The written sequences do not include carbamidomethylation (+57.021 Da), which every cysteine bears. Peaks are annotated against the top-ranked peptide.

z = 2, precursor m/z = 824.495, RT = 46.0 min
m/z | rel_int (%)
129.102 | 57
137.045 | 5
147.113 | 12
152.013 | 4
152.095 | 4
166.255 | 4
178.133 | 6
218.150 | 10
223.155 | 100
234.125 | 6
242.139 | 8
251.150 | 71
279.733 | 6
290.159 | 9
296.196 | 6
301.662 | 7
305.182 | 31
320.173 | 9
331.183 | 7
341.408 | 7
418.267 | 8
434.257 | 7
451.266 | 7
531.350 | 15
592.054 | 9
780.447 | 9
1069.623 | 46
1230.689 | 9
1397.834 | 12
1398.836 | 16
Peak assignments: 147.113 y1 +K | 218.150 y2 +A | 305.182 y3 +S | 418.267 y4 +I | 531.350 y5 +I | 1069.623 y10 | 1397.834 y13 +SIK | 251.150 b2 +HI | 451.266 b4 +SI | 129.102 y1-H2O | 320.173 b3-H2O | 223.155 a2 | 1398.836 y13 isotope
Candidate: HISIKPNDLVIISAK (0.99)
Mods: none; Share of listed intensity explained: 78%; Bonds covered: 8 of 14; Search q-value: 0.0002; Source protein: Ribonuclease J (rnj, P56185); Protein positions: 452-466; Measured neutral mass: 1646.975 Da; Stretches of unproven order: H1-I2, S3-I4, P6-V10

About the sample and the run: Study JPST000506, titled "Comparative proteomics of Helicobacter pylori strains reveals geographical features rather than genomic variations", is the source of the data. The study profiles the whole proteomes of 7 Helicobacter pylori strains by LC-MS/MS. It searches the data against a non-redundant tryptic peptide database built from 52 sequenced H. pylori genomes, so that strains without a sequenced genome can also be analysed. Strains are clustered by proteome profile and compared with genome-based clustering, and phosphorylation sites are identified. Experimental condition: organism: Helicobacter pylori. Cleaved with trypsin.